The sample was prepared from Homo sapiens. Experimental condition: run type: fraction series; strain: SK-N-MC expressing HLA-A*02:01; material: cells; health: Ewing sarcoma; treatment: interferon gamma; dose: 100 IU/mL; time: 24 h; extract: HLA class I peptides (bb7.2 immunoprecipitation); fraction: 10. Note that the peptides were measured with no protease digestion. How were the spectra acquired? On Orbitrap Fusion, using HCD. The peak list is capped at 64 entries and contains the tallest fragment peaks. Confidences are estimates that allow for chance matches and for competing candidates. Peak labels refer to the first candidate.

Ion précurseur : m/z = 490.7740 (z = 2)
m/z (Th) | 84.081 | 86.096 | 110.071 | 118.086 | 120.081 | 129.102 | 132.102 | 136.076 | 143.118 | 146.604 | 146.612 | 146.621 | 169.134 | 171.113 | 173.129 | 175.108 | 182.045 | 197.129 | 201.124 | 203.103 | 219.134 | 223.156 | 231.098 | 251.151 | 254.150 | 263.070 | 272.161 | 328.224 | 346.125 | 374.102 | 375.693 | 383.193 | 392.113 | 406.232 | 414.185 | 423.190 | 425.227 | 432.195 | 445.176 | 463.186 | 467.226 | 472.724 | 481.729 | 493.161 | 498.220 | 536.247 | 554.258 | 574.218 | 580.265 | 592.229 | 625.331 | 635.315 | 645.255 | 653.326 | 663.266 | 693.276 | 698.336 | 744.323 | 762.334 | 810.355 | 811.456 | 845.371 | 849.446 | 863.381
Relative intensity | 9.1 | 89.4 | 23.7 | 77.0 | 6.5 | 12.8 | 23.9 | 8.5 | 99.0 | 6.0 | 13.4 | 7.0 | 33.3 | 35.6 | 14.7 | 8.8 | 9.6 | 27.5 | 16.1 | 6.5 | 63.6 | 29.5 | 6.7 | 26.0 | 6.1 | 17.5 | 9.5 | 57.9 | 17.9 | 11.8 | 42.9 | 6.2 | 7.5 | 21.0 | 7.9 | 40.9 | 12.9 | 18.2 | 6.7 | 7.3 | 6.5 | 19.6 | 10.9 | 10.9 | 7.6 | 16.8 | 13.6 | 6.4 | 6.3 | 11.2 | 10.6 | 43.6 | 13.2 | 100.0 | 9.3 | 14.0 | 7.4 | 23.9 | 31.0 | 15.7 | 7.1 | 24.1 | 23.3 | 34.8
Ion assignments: y1 +L = 132.10, y3 +PV = 328.22, b2 +HI = 251.15, b4 +SE = 467.23, b5 +S = 554.26, b6 +V = 653.33, b7^2 +P = 375.69, b8 +V = 849.45, b8^2 = 425.23, b5-H2O = 536.25, b6-H2O = 635.32, a2 = 223.16, a6 = 625.33, immonium L/I = 86.10, immonium H = 110.07
Possible sequences:
* HISESVPVL (0.99)
Modified residues: none; Formula: C44H73N11O14; Monoisotopic mass: 979.5338 Da; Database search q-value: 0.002; Source protein: DNA polymerase lambda (POLL, Q9UGP5); Protein positions: 327-335; Taxon: Homo sapiens; Neutral mass: 979.533 Da; Residues whose order the peaks leave open: H1-I2, S3-E4
Probably mixed in: GLTEDM[Oxidation]VTV (2+, m/z 490.73): y1 = 118.09, b2 = 171.11, y2 = 219.13, b3 = 272.16, y5 = 580.27, b6 = 663.27, b7 = 762.33, y7 = 810.36, b8 = 863.38